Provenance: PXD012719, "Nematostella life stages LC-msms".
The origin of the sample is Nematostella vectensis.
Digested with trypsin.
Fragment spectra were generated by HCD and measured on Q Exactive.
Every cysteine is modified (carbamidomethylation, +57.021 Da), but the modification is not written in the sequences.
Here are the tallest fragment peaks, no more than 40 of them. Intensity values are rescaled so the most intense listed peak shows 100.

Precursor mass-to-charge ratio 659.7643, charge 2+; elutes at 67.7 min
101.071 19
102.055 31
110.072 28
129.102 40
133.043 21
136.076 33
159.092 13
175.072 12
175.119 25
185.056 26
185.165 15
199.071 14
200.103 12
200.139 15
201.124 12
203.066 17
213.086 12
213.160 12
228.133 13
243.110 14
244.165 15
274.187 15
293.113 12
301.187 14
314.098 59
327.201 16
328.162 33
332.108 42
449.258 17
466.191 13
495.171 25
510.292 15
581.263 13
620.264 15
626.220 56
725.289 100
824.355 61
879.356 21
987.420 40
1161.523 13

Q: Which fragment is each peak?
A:
immonium E	102.055
immonium C(cam)	133.043
immonium Y	136.076
a2	175.072
y1	175.119
b2-H2O	185.056
b2	203.066
internal EY	293.113
b3-H2O	314.098
b3	332.108
y3	466.191
b4	495.171
y4	626.220
y5	725.289
y6	824.355
y7	987.420

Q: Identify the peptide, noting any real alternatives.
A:
1) DSEYVVCCMR (99%)

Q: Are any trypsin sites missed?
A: No, none.

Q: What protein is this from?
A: phosphoenolpyruvate carboxykinase (GTP) (NEMVEDRAFT_v1g166171, A7S417), residues 159 to 168 (not unique: other genes encoding it, 3).

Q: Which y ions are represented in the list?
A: y1, y3, y4, y5, y6 and y7.

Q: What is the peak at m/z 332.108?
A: The peak at m/z 332.108 belongs to b3, i.e. the first 3 residues (DSE), charge 1+.